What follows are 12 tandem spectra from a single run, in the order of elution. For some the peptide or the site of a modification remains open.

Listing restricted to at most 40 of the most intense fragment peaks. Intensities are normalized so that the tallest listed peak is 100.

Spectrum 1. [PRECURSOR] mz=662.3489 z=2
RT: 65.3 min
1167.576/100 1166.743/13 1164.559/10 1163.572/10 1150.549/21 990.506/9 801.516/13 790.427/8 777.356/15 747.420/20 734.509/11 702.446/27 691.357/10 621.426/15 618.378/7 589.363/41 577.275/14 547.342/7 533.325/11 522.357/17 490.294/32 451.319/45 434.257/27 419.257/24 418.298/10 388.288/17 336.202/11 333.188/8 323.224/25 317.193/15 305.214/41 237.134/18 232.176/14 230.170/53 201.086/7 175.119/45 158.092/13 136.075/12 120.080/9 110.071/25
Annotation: 175.119 = y1 +R; 317.193 = y3 +AA; 577.275 = y5 +ME; 777.356 = y7 +AE; 418.298 = b1 +[TMTpro]-L; 547.342 = b2 +E; 618.378 = b3 +A; 747.420 = b4 +E; 158.092 = y1-NH3; 305.214 = cleaved tag
Likeliest peptide: [TMTpro]-LEAEMEAAR
Probability: 99%
Also possible: nothing close
Intensity explained: 23%; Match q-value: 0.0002

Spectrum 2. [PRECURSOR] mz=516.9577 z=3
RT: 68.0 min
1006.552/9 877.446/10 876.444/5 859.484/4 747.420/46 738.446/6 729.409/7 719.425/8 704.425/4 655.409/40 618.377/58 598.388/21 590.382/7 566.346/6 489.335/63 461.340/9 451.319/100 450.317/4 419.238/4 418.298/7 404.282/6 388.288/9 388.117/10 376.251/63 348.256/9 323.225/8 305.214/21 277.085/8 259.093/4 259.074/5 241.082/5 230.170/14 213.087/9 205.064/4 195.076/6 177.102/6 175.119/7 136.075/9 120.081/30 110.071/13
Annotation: 451.319 = y1 +K[TMTpro]; 598.388 = y2 +F; 655.409 = y3 +G; 376.251 = b1 +[TMTpro]-A; 489.335 = b2 +I; 618.377 = b3 +E; 747.420 = b4 +E; 738.446 = y4-CH4SO; 729.409 = b4-H2O; 876.444 = b5-H2O; 348.256 = a1; 461.340 = a2; 590.382 = a3; 719.425 = a4; 205.064 = internal M[Oxidation]G; 241.082 = internal EE-H2O; 259.074 = internal EM[Oxidation]-H2O; 259.093 = internal EE; 277.085 = internal EM[Oxidation]; 120.081 = immonium F; 305.214 = cleaved tag
Likeliest peptide: [TMTpro]-AIEEM[Oxidation]GFK[TMTpro]
Probability: 99%
Also possible: nothing close
Intensity explained: 78%; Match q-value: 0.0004

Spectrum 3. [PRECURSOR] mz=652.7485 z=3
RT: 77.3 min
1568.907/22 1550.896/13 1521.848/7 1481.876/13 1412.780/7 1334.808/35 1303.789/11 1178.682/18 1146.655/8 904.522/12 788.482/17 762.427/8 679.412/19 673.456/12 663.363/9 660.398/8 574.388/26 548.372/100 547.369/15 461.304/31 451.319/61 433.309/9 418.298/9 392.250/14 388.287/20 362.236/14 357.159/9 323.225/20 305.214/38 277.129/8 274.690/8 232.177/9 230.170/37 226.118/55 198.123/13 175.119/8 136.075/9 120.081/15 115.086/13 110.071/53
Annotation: 451.319 = y1 +K[TMTpro]; 433.309 = y1-H2O; 305.214 = cleaved tag
Likeliest peptide: [TMTpro]-K[TMTpro]IVAELQDK[TMTpro]
Probability: 60%
Also possible: nothing close
Probable co-eluting peptide: [TMTpro]-GVIVDK[TMTpro]DFSHPQMPK[TMTpro]/4 at m/z 653.38, with 461.304 = b2; 548.372 = y2; 574.388 = b3; 673.456 = b4; 679.412 = y3; 788.482 = b5; 904.522 = y5

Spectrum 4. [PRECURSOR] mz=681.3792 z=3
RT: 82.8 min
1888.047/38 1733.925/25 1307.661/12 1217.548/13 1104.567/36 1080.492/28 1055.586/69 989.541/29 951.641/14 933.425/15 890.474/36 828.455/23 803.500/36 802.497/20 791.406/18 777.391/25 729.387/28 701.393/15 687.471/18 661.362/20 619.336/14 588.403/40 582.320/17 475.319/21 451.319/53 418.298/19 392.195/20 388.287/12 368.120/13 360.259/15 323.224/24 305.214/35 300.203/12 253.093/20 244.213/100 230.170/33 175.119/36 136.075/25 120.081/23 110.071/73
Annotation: 175.119 = y1 +R; 661.362 = y6; 418.298 = b1 +[TMTpro]-L; 475.319 = b2 +G; 588.403 = b3 +L; 687.471 = b4 +V; 802.497 = b5 +D; 890.474 = b14-NH3(2+); 368.120 = internal DHD; 110.071 = immonium H; 305.214 = cleaved tag
Likeliest peptide: [TMTpro]-LGLVDHDVVETSNLAR
Probability: 90%
Also possible: nothing close
Intensity explained: 30%; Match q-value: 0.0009

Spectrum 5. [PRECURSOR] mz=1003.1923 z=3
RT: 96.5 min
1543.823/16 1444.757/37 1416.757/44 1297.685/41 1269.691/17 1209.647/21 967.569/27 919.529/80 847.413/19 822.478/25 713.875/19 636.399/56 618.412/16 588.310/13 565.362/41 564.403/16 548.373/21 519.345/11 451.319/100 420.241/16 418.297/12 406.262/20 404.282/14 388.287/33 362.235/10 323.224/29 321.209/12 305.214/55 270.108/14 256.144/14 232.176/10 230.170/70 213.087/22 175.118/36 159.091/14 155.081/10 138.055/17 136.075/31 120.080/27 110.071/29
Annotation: 451.319 = y1 +K[TMTpro]; 565.362 = y2 +N; 636.399 = y3 +A; 822.478 = y4 +W; 919.529 = y5 +P; 420.241 = b1 +[TMTpro]-D; 967.569 = b3 +K[TMTpro]D; 1297.685 = b6 +ENS; 1444.757 = b7 +F; 1543.823 = b8 +V; 713.875 = b7-H2O(2+); 1269.691 = a6; 1416.757 = a7; 155.081 = internal GP; 213.087 = internal PD; 270.108 = internal GPD; 120.080 = immonium F; 159.091 = immonium W; 305.214 = cleaved tag
Likeliest peptide: [TMTpro]-DK[TMTpro]DENSFVGPDFEPWANK[TMTpro]
Probability: 99%
Also possible: nothing close
Intensity explained: 59%; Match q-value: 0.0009

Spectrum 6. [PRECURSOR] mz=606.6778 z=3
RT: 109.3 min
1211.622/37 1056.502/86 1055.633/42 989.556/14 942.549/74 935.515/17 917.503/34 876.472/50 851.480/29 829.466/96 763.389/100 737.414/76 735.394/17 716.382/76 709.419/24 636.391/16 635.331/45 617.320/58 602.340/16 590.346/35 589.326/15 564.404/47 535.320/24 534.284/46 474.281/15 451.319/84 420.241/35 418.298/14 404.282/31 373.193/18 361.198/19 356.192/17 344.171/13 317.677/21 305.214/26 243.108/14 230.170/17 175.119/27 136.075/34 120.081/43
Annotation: 175.119 = y1 +R; 361.198 = y2 +W; 474.281 = y3 +L; 602.340 = y4 +Q; 716.382 = y5 +N; 829.466 = y6 +I; 942.549 = y7 +L; 1055.633 = y8 +L; 420.241 = b1 +[TMTpro]-D; 534.284 = b2 +N; 635.331 = b3 +T; 763.389 = b4 +Q; 876.472 = b5 +L; 989.556 = b6 +L; 344.171 = y2-NH3; 617.320 = b3-H2O; 735.394 = a4; 243.108 = internal NQ; 356.192 = internal INQ; 305.214 = cleaved tag
Likeliest peptide: [TMTpro]-DNTQLLINQLWR
Probability: 99%
Also possible: nothing close
Intensity explained: 53%; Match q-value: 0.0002

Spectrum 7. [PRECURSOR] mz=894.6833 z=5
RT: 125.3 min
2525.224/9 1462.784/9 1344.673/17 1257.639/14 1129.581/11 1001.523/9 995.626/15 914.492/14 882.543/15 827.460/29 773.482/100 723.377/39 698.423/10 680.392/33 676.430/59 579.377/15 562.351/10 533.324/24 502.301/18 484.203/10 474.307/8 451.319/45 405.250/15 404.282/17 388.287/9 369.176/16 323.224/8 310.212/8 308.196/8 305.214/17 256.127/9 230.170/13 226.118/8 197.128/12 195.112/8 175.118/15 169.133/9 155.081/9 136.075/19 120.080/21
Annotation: 451.319 = y1 +K[TMTpro]; 579.377 = y2 +Q; 676.430 = y3 +P; 773.482 = y4 +P; 404.282 = b1 +[TMTpro]-V; 533.324 = b2 +E; 680.392 = b3 +F; 827.460 = b4 +F; 914.492 = b5 +S; 1001.523 = b6 +S; 1129.581 = b7 +Q; 1257.639 = b8 +Q; 1344.673 = b9 +S; 562.351 = y2-NH3; 155.081 = internal PG; 169.133 = internal PV-CO; 195.112 = internal PP; 197.128 = internal PV; 226.118 = internal QP; 256.127 = internal PSA; 308.196 = internal PPL; 310.212 = internal LPV; 369.176 = internal PGVD; 405.250 = internal PPPL; 484.203 = internal PGVDD; 502.301 = internal PPPPL; 120.080 = immonium F; 136.075 = immonium Y; 305.214 = cleaved tag
Likeliest peptide: [TMTpro]-VEFFSSQQSPSAALGQPPPPLPVIALPGVDDSYPPQK[TMTpro]
Probability: 90%
Also possible: nothing close
Intensity explained: 80%; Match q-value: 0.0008

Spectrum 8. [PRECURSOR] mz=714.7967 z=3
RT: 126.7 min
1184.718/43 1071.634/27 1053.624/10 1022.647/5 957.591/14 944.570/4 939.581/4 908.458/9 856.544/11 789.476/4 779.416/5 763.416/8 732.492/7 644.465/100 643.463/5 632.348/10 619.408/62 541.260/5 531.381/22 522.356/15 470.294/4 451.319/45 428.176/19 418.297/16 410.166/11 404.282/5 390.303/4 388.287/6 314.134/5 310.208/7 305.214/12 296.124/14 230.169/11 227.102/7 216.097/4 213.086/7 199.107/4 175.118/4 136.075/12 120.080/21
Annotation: 451.319 = y1 +K[TMTpro]; 522.356 = y2 +A; 619.408 = y3 +P; 310.208 = y3(2+); 732.492 = y4 +L; 418.297 = b1 +[TMTpro]-I; 531.381 = b2 +L; 644.465 = b3 +L; 856.544 = b5 +PD; 957.591 = b6 +T; 1071.634 = b7 +N; 1184.718 = b8 +L; 939.581 = b6-H2O; 1053.624 = b7-H2O; 390.303 = a1; 213.086 = internal PD; 216.097 = internal TN; 296.124 = internal PDT-H2O; 314.134 = internal PDT; 428.176 = internal PDTN; 541.260 = internal PDTNL; 305.214 = cleaved tag
Likeliest peptide: [TMTpro]-ILLPDTNLLLLPAK[TMTpro]
Probability: 99%
Also possible: nothing close
Intensity explained: 77%; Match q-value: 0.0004

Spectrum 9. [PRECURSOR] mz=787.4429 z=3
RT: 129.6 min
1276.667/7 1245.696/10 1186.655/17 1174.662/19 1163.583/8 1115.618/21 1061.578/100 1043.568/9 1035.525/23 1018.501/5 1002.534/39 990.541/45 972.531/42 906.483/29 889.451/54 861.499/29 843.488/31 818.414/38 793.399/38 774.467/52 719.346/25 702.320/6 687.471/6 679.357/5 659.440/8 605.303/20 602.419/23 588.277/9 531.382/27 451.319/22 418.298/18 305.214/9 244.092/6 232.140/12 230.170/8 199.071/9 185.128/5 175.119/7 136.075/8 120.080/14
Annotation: 175.119 = y1 +R; 232.140 = y2 +G; 605.303 = y5 +PFE; 719.346 = y6 +N; 818.414 = y7 +V; 889.451 = y8 +A; 1002.534 = y9 +L; 1115.618 = y10 +L; 1186.655 = y11 +A; 418.298 = b1 +[TMTpro]-L; 531.382 = b2 +L; 602.419 = b3 +A; 659.440 = b4 +G; 774.467 = b5 +D; 861.499 = b6 +S; 990.541 = b7 +E; 1061.578 = b8 +A; 1174.662 = b9 +L; 1245.696 = b10 +A; 588.277 = y5-NH3; 702.320 = y6-NH3; 843.488 = b6-H2O; 972.531 = b7-H2O; 1043.568 = b8-H2O; 185.128 = internal LA; 244.092 = internal AGD; 120.080 = immonium F; 305.214 = cleaved tag
Likeliest peptide: [TMTpro]-LLAGDSEALALLAVNPFEGR
Probability: 99%
Also possible: nothing close
Intensity explained: 80%; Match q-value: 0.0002

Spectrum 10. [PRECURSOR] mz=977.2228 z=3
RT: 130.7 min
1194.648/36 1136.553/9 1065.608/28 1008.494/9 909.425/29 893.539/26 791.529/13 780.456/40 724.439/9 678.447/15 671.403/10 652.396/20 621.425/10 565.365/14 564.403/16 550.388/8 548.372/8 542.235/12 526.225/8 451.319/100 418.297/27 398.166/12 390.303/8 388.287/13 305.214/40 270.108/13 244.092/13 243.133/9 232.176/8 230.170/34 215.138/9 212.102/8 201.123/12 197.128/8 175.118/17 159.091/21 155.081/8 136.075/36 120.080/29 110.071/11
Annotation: 451.319 = y1 +K[TMTpro]; 564.403 = y2 +I; 678.447 = y3 +N; 791.529 = y4 +L; 418.297 = b1 +[TMTpro]-L; 565.365 = b2 +F; 652.396 = b3 +S; 780.456 = b5 +AG; 893.539 = b6 +L; 390.303 = a1; 215.138 = internal EI-CO; 243.133 = internal EI; 120.080 = immonium F; 136.075 = immonium Y; 305.214 = cleaved tag
Likeliest peptide: [TMTpro]-LFSAGLNGEILEYDLQALNIK[TMTpro]
Probability: 90%
Also possible: nothing close
Intensity explained: 53%; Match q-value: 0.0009

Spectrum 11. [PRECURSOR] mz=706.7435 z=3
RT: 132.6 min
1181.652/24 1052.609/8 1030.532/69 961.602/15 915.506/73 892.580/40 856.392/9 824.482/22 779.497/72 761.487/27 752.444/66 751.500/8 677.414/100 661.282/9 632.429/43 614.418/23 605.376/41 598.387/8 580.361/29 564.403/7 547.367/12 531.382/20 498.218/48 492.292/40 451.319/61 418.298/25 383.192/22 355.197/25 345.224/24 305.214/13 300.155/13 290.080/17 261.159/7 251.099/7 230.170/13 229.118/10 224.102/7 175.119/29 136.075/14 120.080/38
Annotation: 451.319 = y1 +K[TMTpro]; 580.361 = y2 +E; 677.414 = y3 +P; 824.482 = y4 +F; 418.298 = b1 +[TMTpro]-L; 531.382 = b2 +I; 632.429 = b3 +T; 779.497 = b4 +F; 892.580 = b5 +I; 1052.609 = b6 +C[Carbamidomethyl]; 1181.652 = b7 +E; 614.418 = b3-H2O; 761.487 = b4-H2O; 751.500 = a4; 261.159 = internal FI; 290.080 = internal C[Carbamidomethyl]E; 120.080 = immonium F; 305.214 = cleaved tag
Likeliest peptide: [TMTpro]-LITFIC[Carbamidomethyl]EIFPEK[TMTpro]
Probability: 99%
Also possible: nothing close
Intensity explained: 51%; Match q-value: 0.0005

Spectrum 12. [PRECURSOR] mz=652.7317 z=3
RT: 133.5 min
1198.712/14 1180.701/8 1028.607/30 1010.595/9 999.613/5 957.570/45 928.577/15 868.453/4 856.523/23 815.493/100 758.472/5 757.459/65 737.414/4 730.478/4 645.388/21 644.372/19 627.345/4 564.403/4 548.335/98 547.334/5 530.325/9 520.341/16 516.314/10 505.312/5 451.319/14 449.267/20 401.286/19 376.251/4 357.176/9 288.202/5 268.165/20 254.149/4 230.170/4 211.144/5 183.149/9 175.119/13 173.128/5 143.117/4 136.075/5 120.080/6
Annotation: 175.119 = y1 +R; 288.202 = y2 +L; 401.286 = y3 +L; 516.314 = y4 +D; 644.372 = y5 +Q; 757.459 = y6 +L; 856.523 = y7 +V; 957.570 = y8 +T; 1028.607 = y9 +A; 1198.712 = y11 +GL; 449.267 = b2 +[TMTpro]-GS; 548.335 = b3 +V; 645.388 = b4 +P; 758.472 = b5 +L; 815.493 = b6 +G; 928.577 = b7 +L; 999.613 = b8 +A; 627.345 = y5-NH3; 1010.595 = y9-H2O; 1180.701 = y11-H2O; 530.325 = b3-H2O; 520.341 = a3; 730.478 = a5; 183.149 = internal PL-CO; 211.144 = internal PL; 268.165 = internal PLG; 357.176 = internal LQD
Likeliest peptide: [TMTpro]-GSVPLGLATVLQDLLR
Probability: 99%
Also possible: nothing close
Intensity explained: 90%; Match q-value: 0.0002

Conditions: The sample derives from Mus musculus. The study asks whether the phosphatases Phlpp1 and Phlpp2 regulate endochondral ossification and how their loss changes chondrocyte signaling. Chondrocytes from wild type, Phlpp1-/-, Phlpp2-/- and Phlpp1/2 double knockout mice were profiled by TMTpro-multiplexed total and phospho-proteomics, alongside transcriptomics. Sample details: material: chondrocytes; extract: total protein (unenriched); fraction: 01. Digested with trypsin. MS instrument: Orbitrap Fusion Lumos.